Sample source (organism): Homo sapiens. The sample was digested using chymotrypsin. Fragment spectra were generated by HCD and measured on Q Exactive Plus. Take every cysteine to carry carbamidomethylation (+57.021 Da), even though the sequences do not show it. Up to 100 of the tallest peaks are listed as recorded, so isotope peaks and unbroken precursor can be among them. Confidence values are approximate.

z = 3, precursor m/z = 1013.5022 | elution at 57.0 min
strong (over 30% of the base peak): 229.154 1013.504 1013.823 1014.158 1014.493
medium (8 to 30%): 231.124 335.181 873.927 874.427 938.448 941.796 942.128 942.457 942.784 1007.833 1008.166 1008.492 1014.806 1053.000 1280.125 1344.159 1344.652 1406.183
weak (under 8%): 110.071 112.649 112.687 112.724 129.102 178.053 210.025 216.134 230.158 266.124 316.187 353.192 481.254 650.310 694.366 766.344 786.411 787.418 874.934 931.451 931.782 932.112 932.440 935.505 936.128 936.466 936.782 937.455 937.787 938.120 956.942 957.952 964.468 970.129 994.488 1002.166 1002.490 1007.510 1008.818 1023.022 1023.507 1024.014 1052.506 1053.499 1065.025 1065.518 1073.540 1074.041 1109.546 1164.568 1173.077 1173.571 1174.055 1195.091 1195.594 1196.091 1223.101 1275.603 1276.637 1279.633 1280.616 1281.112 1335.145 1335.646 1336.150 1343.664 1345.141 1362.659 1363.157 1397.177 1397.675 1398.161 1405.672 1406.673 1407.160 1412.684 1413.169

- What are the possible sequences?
  SKHQNVQLPREGQEDQGLTKDYGNSPL [high]

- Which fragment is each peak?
  110.071 H immonium | 216.134 b2 | 229.154 y2 | 230.158 y2 M+1 | 266.124 int HQ | 316.187 y3 | 335.181 b3-H2O | 353.192 b3 | 481.254 b4 | 650.310 y6 | 694.366 b6 | 873.927 b15^2 | 874.427 b15^2 M+1 | 874.934 b15^2 M+2 | 935.505 b8 | 941.796 y25^3 | 942.128 y25^3 M+1 | 942.457 y25^3 M+2 | 942.784 y25^3 M+3 | 994.488 y9 | 1007.510 p-H2O^3 | 1007.833 p-NH3^3 | 1008.166 p-NH3^3 M+1 | 1008.492 p-NH3^3 M+2 | 1013.504 p^3 | 1023.022 b18^2 | 1052.506 y19^2 | 1053.000 y19^2 M+1 | 1053.499 y19^2 M+2 | 1065.025 b19-NH3^2 | 1065.518 b19-NH3^2 M+1 | 1073.540 b19^2 | 1074.041 b19^2 M+1 | 1164.568 y11 | 1173.077 y21^2 | 1173.571 y21^2 M+1 | 1195.091 b21^2 | 1195.594 b21^2 M+1 | 1196.091 b21^2 M+2 | 1275.603 y12-NH3 | 1276.637 b22^2 | 1279.633 y23^2 | 1280.125 y23^2 M+1 | 1280.616 y23^2 M+2 | 1281.112 y23^2 M+3 | 1335.145 y24-NH3^2 | 1335.646 y24-NH3^2 M+1 | 1336.150 y24-NH3^2 M+2 | 1343.664 y24^2 | 1397.177 b25-NH3^2 | 1397.675 b25-NH3^2 M+1 | 1405.672 b25^2 | 1406.183 b25^2 M+1 | 1406.673 b25^2 M+2